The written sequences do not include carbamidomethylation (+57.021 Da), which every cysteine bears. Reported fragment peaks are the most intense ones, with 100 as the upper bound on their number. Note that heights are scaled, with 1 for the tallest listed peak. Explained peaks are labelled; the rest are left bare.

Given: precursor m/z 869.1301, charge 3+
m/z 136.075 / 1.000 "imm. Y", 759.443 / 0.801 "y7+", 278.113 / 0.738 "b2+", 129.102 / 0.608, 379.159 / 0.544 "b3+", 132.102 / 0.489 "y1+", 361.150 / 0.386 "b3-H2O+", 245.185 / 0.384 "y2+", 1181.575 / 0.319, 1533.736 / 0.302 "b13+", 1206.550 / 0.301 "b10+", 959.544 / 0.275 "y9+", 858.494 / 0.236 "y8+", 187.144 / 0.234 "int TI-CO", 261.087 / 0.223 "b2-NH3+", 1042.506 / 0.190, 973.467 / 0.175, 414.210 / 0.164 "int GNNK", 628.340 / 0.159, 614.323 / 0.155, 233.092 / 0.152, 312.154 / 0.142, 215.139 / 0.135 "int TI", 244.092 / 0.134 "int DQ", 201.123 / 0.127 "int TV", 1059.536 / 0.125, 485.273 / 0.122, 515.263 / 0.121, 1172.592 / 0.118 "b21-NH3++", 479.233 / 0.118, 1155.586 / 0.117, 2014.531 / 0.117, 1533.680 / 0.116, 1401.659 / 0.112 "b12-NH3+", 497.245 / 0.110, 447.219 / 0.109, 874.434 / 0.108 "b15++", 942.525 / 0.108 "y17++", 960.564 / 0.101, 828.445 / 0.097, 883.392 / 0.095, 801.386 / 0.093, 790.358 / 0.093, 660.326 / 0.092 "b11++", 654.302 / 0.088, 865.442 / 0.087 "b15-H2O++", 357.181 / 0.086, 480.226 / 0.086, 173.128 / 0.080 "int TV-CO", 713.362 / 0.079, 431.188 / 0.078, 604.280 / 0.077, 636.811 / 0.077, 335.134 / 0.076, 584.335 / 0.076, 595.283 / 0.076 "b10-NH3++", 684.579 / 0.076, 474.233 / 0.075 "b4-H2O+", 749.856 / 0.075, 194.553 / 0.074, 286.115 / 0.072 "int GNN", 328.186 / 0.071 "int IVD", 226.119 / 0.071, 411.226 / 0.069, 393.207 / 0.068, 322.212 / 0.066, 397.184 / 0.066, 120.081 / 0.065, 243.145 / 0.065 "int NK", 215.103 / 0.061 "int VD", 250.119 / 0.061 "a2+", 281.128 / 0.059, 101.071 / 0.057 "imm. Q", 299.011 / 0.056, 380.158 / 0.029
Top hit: YNTIDDLKDQIVDLTVGNNKTLL
Assignment confidence: 99%

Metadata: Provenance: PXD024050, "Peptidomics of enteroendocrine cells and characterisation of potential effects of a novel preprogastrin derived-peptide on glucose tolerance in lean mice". The sample comes from Mus musculus. No protease was added before measurement. What were the spectra measured on? Q Exactive.